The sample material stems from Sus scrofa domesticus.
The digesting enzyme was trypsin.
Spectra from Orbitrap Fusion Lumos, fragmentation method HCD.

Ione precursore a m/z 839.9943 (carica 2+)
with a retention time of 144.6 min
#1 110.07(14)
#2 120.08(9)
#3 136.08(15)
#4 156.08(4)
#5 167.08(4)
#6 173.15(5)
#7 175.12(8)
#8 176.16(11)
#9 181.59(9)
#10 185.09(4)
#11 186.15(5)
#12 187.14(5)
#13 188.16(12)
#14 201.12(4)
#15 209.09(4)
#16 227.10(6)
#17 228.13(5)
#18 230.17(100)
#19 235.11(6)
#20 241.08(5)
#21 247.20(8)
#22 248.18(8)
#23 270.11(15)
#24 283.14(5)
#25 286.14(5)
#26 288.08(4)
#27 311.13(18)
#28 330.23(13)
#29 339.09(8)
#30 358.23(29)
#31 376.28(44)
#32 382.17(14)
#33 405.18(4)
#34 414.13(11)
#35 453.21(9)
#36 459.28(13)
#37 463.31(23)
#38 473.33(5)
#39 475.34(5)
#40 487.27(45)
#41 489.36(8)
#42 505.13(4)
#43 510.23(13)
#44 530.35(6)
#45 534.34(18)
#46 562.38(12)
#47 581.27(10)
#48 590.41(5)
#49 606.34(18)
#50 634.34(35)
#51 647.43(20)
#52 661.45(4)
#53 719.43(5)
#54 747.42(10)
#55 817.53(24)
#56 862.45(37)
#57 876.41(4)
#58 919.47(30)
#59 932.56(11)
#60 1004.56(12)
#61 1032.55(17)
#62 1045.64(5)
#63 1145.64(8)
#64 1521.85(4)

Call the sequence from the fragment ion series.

Since the precursor at m/z 839.9943 has charge 2+, its neutral mass is 1677.974 Da.

y-ion series, C-terminus onward, starting at 19.018 (water plus a proton):
y1 376.28: +357.26 = K(+229.16)
y2 463.31: +87.03 = S
y3 534.34: +71.03 = A
y4 647.43: +113.09 = L/I
y6 817.53: +170.10 = perhaps A + V, or G + L/I (order unknown)
y7 932.56: +115.03 = D
y8 1045.64: +113.08 = L/I
Last y -> MH+ (whole peptide): 633.34 = residues not identified by this step

Series: b; read from: N-terminus; start: a proton (1.007):
b1 358.23: +357.22 = Q with the terminal +229.16
b2 487.27: +129.04 = E
b3 634.34: +147.07 = F
b4 747.42: +113.08 = L/I
b5 862.45: +115.03 = D
b6 919.47: +57.02 = G
b7 1032.55: +113.08 = L/I
b8 1145.64: +113.09 = L/I
From the final b ion to the full peptide (MH+, water subtracted): 515.33 = residues not identified by this step

[TMT6plex]-QEFIDGILASK[TMT6plex] is the matched peptide, and its calculated mass is 1677.971 Da. The ladders do not distinguish L from I.

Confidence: confident
Peak labels:
- 230.17: cleaved tag
- 487.27: b2
- 376.28: y1
- 862.45: b5
- 634.34: b3
- 919.47: b6
- 358.23: b1
- 817.53: y6
- 463.31: y2
- 647.43: y4
- 606.34: a3
- 534.34: y3
- 1032.55: b7
- 459.28: a2
- 330.23: a1
- 1004.56: a7
- 932.56: y7
- 747.42: b4
- 120.08: immonium F
- 1145.64: b8
- 719.43: a4
- 286.14: internal IDG
- 1045.64: y8